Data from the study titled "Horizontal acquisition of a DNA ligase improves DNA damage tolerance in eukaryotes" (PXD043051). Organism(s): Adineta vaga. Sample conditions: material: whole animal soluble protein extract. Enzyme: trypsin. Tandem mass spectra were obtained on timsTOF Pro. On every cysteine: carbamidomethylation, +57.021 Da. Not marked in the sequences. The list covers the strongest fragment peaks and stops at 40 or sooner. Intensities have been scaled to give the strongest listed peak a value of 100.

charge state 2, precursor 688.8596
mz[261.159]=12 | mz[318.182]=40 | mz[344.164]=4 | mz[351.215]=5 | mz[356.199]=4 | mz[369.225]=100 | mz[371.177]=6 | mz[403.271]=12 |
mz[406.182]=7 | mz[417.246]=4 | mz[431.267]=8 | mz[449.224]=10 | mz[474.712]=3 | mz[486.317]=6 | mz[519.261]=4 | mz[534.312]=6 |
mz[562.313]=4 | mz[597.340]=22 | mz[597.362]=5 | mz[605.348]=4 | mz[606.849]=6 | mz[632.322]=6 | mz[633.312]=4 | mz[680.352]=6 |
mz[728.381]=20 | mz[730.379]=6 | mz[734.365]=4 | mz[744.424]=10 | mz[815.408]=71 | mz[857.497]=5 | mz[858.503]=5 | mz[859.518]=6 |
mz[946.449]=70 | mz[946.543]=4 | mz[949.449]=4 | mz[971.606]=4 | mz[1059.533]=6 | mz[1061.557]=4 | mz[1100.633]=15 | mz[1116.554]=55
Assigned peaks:
261.16: b2
318.18: b3
351.22: y3-H2O
369.23: y3
403.27: a4
431.27: b4
534.31: a5
562.31: b5
597.34: y5
680.35: parent-NH3²⁺
728.38: y6
815.41: y7
946.45: y8
1059.53: y9
1116.55: y10
Peptide call: FLGLMSMIDPPR
Probability: 99%
Other possibilities: -
Modifications: none
Monoisotopic mass: 1375.6992 Da
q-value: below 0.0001
Observed mass: 1375.705 Da